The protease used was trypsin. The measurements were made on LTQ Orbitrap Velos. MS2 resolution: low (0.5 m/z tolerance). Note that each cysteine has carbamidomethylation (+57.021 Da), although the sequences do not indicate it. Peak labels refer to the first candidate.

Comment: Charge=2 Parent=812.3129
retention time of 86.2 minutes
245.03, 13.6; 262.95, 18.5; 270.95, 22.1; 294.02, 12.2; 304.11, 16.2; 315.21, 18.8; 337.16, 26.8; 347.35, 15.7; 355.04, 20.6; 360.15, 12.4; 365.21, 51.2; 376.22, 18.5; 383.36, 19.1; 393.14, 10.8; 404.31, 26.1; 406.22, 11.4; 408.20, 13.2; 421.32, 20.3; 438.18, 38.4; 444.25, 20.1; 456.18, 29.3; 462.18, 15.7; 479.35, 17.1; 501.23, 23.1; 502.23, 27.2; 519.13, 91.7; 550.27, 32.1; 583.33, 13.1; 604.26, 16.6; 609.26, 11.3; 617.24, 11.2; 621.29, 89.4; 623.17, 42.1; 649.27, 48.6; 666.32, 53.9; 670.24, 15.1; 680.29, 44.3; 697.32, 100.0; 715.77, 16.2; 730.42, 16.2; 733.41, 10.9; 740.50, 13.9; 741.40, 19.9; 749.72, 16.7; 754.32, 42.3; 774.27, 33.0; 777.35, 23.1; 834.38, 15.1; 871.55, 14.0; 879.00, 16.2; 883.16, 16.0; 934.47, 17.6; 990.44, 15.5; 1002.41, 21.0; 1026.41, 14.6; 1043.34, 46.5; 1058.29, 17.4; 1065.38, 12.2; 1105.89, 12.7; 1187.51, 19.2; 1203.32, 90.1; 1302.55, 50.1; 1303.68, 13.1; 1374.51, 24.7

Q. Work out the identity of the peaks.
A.
438.18,y3
623.17,y5
754.32,y6
1043.34,y8
1203.32,y9
1302.55,y10
421.32,b4
741.40,b6
1058.29,b9
304.11,b3-H2O
393.14,a4
1303.68,y10 M+1

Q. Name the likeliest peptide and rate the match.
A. YSAVCCEMGQMCK (confidence 0.99)

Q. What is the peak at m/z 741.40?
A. Peak m/z 741.40 -> b6: the first 6 residues (YSAVCC), charge 1+.

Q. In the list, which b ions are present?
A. b4, b6 and b9.

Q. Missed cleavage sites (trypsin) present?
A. Zero missed sites.

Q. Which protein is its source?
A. CCR4-NOT transcription complex subunit 11 (CGC20_18575, A0A504XS58), residues 41 to 53.